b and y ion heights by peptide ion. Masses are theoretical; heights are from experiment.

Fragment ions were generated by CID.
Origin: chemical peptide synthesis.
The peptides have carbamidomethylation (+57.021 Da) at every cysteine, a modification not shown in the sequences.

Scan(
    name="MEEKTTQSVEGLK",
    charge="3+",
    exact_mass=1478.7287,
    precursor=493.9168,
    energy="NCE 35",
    mz_array=[147.113,159.113,260.197,261.090,273.168,310.141,317.218,360.665,380.714,390.133,424.695,431.237,446.261,468.211,517.745,518.228,545.329,545.809,582.266,610.330,610.777,619.276,632.361,667.319,674.851,720.323,760.420,848.382,861.468,935.414,962.515,1034.482,1090.610,1220.546],
    intensity_array=[12,8,6,155,10,7,70,16,22,24,56,24,102,32,13,17,122,122,17,915,915,15,218,146,999,19,45,21,12,6,19,2,2,3],
    ion=["y1","y3²⁺","y2","b2","y5²⁺","b5²⁺","y3","b6²⁺","y7²⁺","b3","b7²⁺","y8²⁺","y4","b8²⁺","b9²⁺","b4","y5","y10²⁺","b10²⁺","y11²⁺","b11²⁺","b5","y6","b12²⁺","y12²⁺","b6","y7","b7","y8","b8","y9","b9","y10","b11"]
)

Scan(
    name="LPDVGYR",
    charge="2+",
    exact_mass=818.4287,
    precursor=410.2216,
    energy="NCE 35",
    mz_array=[175.119,211.144,247.640,305.153,326.171,338.182,353.680,395.204,425.239,482.261,494.272,609.299,645.324,706.352],
    intensity_array=[6,62,1,3,37,11,999,116,25,3,73,278,3,191],
    ion=["y1","b2","y4²⁺","y5²⁺","b3","y2","y6²⁺","y3","b4","b5","y4","y5","b6","y6"]
)

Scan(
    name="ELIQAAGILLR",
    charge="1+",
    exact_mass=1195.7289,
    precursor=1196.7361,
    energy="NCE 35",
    mz_array=[356.218,401.287,484.277,514.371,555.314,571.393,626.351,642.430,683.372,713.467,796.456,841.525,909.540,954.609,1022.624,1067.693],
    intensity_array=[34,32,51,55,145,111,72,83,214,134,291,81,161,91,59,999],
    ion=["b3","y3","b4","y4","b5","y5","b6","y6","b7","y7","b8","y8","b9","y9","b10","y10"]
)

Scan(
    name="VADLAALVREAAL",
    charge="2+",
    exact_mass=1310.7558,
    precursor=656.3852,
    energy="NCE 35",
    mz_array=[203.139,274.176,286.140,386.240,399.224,403.219,455.279,457.277,470.261,519.801,541.298,555.319,559.320,571.332,590.838,606.851,753.451,771.472,842.509,909.552,913.547,1026.631,1038.594,1109.631,1141.658,1180.668,1212.695],
    intensity_array=[31,4,11,1,10,18,15,3,38,147,170,538,112,2,999,1,90,46,58,70,23,3,50,204,4,25,1],
    ion=["y2","y3","b3","y7²⁺","b4","y4","b9²⁺","y9²⁺","b5","b10²⁺","b6","b11²⁺","y5","y11²⁺","b12²⁺","y12²⁺","b8","y7","y8","b9","y9","y10","b10","b11","y11","b12","y12"]
)

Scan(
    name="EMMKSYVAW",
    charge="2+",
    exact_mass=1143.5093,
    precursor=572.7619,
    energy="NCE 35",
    mz_array=[205.097,261.090,276.134,304.133,375.203,377.200,392.131,435.198,442.720,470.717,508.241,520.226,538.266,607.258,625.298,753.393,770.321,869.390,884.433,940.427,1015.474],
    intensity_array=[923,60,999,4,178,4,35,17,83,56,24,32,70,31,153,263,49,339,189,857,8],
    ion=["y1","b2","y2","b5²⁺","y3","y6²⁺","b3","b7²⁺","y7²⁺","b8²⁺","y8²⁺","b4","y4","b5","y5","y6","b6","b7","y7","b8","y8"]
)